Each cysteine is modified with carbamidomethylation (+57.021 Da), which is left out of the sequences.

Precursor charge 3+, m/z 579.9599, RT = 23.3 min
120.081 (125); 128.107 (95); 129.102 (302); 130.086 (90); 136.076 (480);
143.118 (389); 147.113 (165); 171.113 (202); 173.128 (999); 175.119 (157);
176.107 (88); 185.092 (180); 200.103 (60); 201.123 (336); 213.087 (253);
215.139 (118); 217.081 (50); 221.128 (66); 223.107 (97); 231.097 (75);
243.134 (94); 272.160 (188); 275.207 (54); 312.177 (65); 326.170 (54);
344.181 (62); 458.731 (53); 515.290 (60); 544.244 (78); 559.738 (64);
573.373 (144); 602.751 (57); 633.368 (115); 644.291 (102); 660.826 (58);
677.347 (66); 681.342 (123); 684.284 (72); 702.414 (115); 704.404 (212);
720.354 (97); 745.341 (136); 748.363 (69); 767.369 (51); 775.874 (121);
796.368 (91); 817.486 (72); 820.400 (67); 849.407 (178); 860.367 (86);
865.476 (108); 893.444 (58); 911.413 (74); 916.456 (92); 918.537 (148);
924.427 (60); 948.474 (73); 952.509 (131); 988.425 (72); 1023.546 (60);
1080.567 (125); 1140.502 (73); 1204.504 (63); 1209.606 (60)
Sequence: VAQTEEGASYEGIQKK
ID confidence: near certain, 99%
Lower-ranked matches: none close
Chemical formula: C74H120N20O28
Monoisotopic mass: 1736.8581 Da
Mass error: -0.1 ppm
Bonds covered: 11 of 15
Source protein: 10-formyltetrahydrofolate dehydrogenase (ALDH1L2, A0A671WGF7)
Location: 213-228
Residues whose order the peaks leave open: V1-A2, T4-E5, G12-Q14
Peak annotations: 147.113 y1 | 275.207 y2 | 573.373 y5 | 702.414 y6 | 865.476 y7 | 952.509 y8 | 1023.546 y9 | 1080.567 y10 | 1209.606 y11 | 720.354 y13 2+ | 171.113 b2 | 129.102 y1-H2O | 130.086 y1-NH3 | 660.826 y12-H2O 2+ | 775.874 y14-NH3 2+ | 1204.504 b12-H2O | 143.118 a2 | 136.076 imm. Y

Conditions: Sample species: Sparus aurata. Experimental condition: material: liver; trial: overcrowding; time: 54 days. Proteins were proteolysed with trypsin. Spectra from Q Exactive.